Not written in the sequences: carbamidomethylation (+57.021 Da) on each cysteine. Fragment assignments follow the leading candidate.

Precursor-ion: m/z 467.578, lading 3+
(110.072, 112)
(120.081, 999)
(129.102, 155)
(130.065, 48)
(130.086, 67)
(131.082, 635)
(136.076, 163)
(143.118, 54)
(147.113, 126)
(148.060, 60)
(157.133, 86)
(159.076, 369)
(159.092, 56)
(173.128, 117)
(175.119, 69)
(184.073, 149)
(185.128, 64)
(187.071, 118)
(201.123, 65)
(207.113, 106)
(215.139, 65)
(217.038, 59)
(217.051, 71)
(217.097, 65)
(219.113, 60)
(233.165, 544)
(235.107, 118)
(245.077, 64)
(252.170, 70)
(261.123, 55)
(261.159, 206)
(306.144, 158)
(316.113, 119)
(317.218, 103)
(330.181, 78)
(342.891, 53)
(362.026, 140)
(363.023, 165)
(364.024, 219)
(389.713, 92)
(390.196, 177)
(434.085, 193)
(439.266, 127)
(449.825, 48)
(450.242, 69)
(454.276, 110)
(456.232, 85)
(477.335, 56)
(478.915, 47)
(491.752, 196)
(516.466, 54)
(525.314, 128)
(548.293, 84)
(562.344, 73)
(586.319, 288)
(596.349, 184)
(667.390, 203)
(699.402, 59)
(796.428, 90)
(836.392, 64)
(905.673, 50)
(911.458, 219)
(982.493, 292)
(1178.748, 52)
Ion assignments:
imm(H) 110.072
imm(F) 120.081
y1-H2O 129.102
y1-NH3 130.086
a2 131.082
y1 147.113
internal IA-CO 157.133
b2 159.076
internal IA 185.128
internal AD 187.071
internal AF 219.113
internal FI-CO 233.165
internal DE 245.077
internal FI 261.159
b3 306.144
internal ADE 316.113
y3 317.218
y8-H2O²⁺ 389.713
y4 454.276
y9²⁺ 456.232
y10²⁺ 491.752
y5 525.314
y11²⁺ 548.293
y6 596.349
y7 667.390
y8 796.428
y9 911.458
y10 982.493
Sequence: SAFIADEAAAHGLK
Confidence in the match: 99%
Modifications: none
Intensity explained: 62%
Bonds covered: 11 of 13
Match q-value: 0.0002
Protein's organism: Phaffia rhodozyma
Residues the ladder does not order: S1-A2, G12-L13

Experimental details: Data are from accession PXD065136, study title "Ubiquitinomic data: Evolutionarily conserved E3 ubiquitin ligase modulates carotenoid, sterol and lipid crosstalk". The sample analysed here came from Phaffia rhodozyma. Sample details: strain: CBS 6938; genotype: wild type; material: cells; time: 12 h culture; extract: K-ε-GG ubiquitin remnant peptide enrichment. Peptides were generated by digestion with trypsin. Acquisition: HCD on Q Exactive HF-X.